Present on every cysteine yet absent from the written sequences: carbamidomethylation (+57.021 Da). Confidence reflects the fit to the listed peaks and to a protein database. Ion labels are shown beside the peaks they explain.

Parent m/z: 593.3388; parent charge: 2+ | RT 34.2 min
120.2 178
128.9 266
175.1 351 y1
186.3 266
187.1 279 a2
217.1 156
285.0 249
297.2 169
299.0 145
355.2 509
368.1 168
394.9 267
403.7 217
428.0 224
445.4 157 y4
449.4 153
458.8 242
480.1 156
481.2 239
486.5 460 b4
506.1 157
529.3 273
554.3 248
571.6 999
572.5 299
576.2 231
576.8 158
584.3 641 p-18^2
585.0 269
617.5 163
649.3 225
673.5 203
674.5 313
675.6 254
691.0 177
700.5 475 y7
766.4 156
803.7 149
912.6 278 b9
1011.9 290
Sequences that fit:
* TLRDAIANGVR (95%)
Modified residues: none | Molecular formula: C49H88N18O16 | Share of listed intensity explained: 24% | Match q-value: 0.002 | Observed mass: 1184.663 Da

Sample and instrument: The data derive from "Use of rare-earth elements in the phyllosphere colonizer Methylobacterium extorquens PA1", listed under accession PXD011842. Sample origin: Methylorubrum extorquens PA1. Sample details: strain: PA1; material: bacterial cells. The proteins were cleaved with trypsin. Measured on Orbitrap Fusion (HCD). Fragment m/z values are accurate only to about 0.5.